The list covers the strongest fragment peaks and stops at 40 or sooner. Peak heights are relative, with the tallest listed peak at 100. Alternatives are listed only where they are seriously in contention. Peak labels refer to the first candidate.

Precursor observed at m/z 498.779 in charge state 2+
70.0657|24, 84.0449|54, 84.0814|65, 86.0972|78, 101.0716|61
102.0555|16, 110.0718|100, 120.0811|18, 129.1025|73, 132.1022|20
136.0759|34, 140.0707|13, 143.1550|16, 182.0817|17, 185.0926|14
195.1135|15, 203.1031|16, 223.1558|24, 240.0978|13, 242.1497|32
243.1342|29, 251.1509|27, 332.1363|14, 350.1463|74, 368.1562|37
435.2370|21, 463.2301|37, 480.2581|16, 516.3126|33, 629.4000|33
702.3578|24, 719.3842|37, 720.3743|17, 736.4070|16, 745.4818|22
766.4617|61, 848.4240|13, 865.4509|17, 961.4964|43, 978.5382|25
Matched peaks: 132.1022 is y1 +L, 516.3126 is y4 +KQQ, 629.4000 is y5 +L, 766.4617 is y6 +H, 368.1562 is b3 +ETH, 865.4509 is b7, 242.1497 is y2-H2O, 243.1342 is y2-NH3, 350.1463 is b3-H2O, 463.2301 is b4-H2O, 719.3842 is b6-H2O, 720.3743 is b6-NH3, 848.4240 is b7-NH3, 102.0555 is a1, 203.1031 is a2, 223.1558 is internal HL-CO, 251.1509 is internal HL, 84.0449 is E-H2O immonium, 84.0814 is K-NH3 immonium, 86.0972 is L/I immonium, 101.0716 is Q immonium, 110.0718 is H immonium
Call: ETHLKQQL
Reliability: 99%
PTMs: none | Molecular formula: C43H73N13O14 | Monoisotopic mass: 995.5400 Da | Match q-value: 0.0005 | Species: Homo sapiens | Observed mass: 995.543 Da

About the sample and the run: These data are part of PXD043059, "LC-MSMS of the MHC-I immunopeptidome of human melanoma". The specimen is from Homo sapiens. The peptides went into the measurement without being digested by a protease. The data come from orbitrap.